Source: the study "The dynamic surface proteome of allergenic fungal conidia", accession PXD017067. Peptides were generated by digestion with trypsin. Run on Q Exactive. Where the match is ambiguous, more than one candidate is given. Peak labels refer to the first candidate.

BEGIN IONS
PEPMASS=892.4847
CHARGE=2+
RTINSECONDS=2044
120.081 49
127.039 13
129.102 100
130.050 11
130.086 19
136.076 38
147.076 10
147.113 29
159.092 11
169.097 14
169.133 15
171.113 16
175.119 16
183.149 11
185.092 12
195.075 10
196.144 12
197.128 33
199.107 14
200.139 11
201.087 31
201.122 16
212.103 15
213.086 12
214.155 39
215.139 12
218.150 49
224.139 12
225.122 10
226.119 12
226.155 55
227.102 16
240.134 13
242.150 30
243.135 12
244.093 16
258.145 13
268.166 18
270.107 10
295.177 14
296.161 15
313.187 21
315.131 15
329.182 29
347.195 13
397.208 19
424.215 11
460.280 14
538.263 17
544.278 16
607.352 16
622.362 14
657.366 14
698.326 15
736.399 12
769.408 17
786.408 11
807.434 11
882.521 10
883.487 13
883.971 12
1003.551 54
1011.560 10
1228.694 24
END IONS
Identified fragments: y1 +K (147.113); y2 +A (218.150); y3 +E (347.195); y4 +L (460.280); y5 +F (607.352); y6 +E (736.399); y7 +A (807.434); y9 +PV (1003.551); y11 +PK (1228.694); b2 +QL (242.150); b3 +A (313.187); y1-H2O (129.102); y1-NH3 (130.086); y2-H2O (200.139); y2-NH3 (201.122); y3-H2O (329.182); b2-H2O (224.139); b2-NH3 (225.122); b3-H2O (295.177); b3-NH3 (296.161); b4-H2O (424.215); b5-H2O (538.263); a2 (214.155); p-H2O 2+ (883.487); p-NH3 2+ (883.971); int PV-CO (169.133); int VA (171.113); int PV (197.128); int AE (201.087); int NP (212.103); int LE-CO (215.139); int PK (226.155); int LE (243.135); int EN (244.093); int PVA (268.166); int AEN (315.131); int PVAE (397.208); int PVAEF (544.278); int PKPVAE (622.362); int PVAEFL (657.366); F immonium (120.081)
Putative peptide: QLAENPKPVAEFLEAK (confident)
Calculated monoisotopic mass: 1782.9516 Da
Share of listed intensity explained: 75%
Bonds covered: 11 of 15
Protein match: 5-methyltetrahydropteroyltriglutamate--homocysteine S-methyltransferase (AA0117_g12034, A0A177D4N8)
Measured neutral mass: 1782.955 Da
Cleavage: one end was not made by the enzyme